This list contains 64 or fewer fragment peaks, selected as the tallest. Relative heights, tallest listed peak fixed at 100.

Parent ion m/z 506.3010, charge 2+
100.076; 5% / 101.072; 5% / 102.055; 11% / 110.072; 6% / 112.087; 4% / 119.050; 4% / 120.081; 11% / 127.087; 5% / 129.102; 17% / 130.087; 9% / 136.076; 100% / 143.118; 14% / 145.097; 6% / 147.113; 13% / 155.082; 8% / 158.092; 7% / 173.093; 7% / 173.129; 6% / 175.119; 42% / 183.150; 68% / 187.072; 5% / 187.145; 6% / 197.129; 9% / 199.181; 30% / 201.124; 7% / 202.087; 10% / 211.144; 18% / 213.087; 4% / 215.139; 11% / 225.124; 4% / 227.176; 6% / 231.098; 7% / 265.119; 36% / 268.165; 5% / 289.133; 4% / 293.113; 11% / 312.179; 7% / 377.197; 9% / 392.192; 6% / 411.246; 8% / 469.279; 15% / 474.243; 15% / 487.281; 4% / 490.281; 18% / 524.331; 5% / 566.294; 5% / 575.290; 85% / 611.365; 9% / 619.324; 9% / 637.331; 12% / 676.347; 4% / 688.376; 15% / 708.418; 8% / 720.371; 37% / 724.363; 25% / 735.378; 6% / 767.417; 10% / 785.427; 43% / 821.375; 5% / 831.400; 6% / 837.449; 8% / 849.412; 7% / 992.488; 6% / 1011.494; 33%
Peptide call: LIPITGGNAR (confidence 0.99)
PTMs: none | Elemental formula: C44H78N14O13 | Precursor error: +0.2 ppm | Explained intensity: 27% | Backbone bonds with an ion: 5 of 9 | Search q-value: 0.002 | Organism: Homo sapiens | Measured neutral mass: 1010.587 Da | Residues whose order the peaks leave open: G6-A9
Marked peaks:
- 175.119: y1
- 474.243: y5
- 575.290: y6
- 688.376: y7
- 785.427: y8
- 227.176: b2
- 158.092: y1-NH3
- 767.417: y8-H2O
- 199.181: a2
- 112.087: imm(R-NH3)

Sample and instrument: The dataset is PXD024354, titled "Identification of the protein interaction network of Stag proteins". Species: Homo sapiens. Peptides were generated by digestion with trypsin. Data were collected on Q Exactive. Fragments with a clear isotope pattern were recalculated as singly charged ions.